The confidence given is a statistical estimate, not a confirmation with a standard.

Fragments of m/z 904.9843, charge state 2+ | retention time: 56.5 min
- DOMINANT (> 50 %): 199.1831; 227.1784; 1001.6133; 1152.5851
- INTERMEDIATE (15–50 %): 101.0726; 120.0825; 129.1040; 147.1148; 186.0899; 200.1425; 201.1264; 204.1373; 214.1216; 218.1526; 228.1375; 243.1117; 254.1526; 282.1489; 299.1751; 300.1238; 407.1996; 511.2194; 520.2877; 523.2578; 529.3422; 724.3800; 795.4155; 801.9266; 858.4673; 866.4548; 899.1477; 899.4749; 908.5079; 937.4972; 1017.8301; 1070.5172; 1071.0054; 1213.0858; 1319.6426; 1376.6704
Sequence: VGISSNVSQAAAGFLMEK (confidence 0.90)
Precursor mass error: +22.2 ppm
Share of listed intensity explained: 31%
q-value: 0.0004
Source protein: Phosphoglycerate kinase (pgk, A0A9Q3SV66)
Position in protein: 167-184
Measured neutral mass: 1807.954 Da
Annotated peaks:
imm(Q)	101.0726
imm(F)	120.0825
a2	129.1040
y1	147.1148
int. AAA	214.1216
y3	407.1996
y4	520.2877
y6	724.3800
y7	795.4155
y8	866.4548
y9	937.4972
y11	1152.5851

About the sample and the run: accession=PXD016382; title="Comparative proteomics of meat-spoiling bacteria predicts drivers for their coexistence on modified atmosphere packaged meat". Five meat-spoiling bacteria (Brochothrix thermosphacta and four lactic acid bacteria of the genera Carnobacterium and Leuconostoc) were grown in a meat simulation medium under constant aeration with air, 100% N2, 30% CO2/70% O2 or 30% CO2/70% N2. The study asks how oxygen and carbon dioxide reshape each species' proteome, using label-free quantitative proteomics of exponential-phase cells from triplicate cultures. The sample: material: bacterial cells; medium: meat simulation medium; time: exponential growth phase. Peptides were produced with trypsin as the protease. Fragmentation: HCD; instrument: Q Exactive HF-X.